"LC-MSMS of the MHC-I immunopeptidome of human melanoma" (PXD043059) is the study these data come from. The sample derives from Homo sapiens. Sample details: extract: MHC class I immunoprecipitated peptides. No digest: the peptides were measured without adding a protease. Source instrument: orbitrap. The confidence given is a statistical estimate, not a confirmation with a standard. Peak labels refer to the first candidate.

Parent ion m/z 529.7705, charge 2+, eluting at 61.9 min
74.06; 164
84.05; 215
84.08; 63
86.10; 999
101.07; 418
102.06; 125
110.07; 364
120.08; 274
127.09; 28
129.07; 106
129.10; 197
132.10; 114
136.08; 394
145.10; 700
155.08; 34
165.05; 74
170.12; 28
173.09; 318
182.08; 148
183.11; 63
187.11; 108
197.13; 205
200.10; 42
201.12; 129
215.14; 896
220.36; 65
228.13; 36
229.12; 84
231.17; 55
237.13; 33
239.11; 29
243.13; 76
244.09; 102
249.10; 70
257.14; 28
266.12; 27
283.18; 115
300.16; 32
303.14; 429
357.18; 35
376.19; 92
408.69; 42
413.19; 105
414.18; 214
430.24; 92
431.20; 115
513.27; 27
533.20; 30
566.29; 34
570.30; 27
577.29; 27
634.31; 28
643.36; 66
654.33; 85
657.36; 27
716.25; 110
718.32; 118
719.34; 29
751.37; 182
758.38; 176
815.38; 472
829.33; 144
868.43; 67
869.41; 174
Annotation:
303.14 y2 +HF
431.20 y3 +Q
643.36 y5 +LV
758.38 y6 +D
173.09 b2 +TA
413.19 y3-H2O
414.18 y3-NH3
868.43 y7-H2O
869.41 y7-NH3
155.08 b2-H2O
74.06 a1
145.10 a2
200.10 internal AQ
201.12 internal DL-CO
228.13 internal VQ
229.12 internal DL
244.09 internal QD
266.12 internal QH
357.18 internal QDL
84.05 Q-NH3 immonium
86.10 L/I immonium
101.07 Q immonium
110.07 H immonium
120.08 F immonium
Best match: TAQDLVQHF (99%)
Modified residues: none | Formula: C47H71N13O15 | Calculated mass: 1057.5193 Da | Mass error: +6.8 ppm | Explained intensity: 53% | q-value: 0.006 | Source protein: Serine/threonine-protein kinase SMG1 (SMG1, Q96Q15) | Residues: 1458-1466 | Species: Homo sapiens | Neutral mass: 1057.526 Da | Order not shown by the fragments: T1-A2, L5-V6, H8-F9